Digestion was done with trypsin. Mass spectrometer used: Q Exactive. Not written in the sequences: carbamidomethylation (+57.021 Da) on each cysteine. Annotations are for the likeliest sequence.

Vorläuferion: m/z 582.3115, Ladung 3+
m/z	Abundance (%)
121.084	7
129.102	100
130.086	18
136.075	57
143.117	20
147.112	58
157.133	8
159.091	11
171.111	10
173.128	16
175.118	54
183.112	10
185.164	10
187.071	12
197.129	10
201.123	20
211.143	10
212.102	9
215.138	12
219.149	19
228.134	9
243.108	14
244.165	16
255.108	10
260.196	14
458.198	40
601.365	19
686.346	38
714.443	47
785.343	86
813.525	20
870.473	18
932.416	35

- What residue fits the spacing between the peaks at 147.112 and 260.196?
  Spacing 113.084 -> leucine or isoleucine (L/I), residue mass 113.084.

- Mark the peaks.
  m/z 147.112: y1 +K
m/z 260.196: y2 +I
m/z 244.165: y4^2 +QV
m/z 601.365: y5 +N
m/z 714.443: y6 +L
m/z 813.525: y7 +V
m/z 458.198: b4
m/z 785.343: b7 +PTE
m/z 932.416: b8 +F
m/z 129.102: y1-H2O
m/z 130.086: y1-NH3
m/z 255.108: b2-NH3
m/z 187.071: int. GE
m/z 228.134: int. LN
m/z 243.108: int. NQ

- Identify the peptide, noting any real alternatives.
  1. DRGEPTEFVLNQVIK - 0.99

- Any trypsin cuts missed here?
  1 in total, after R2.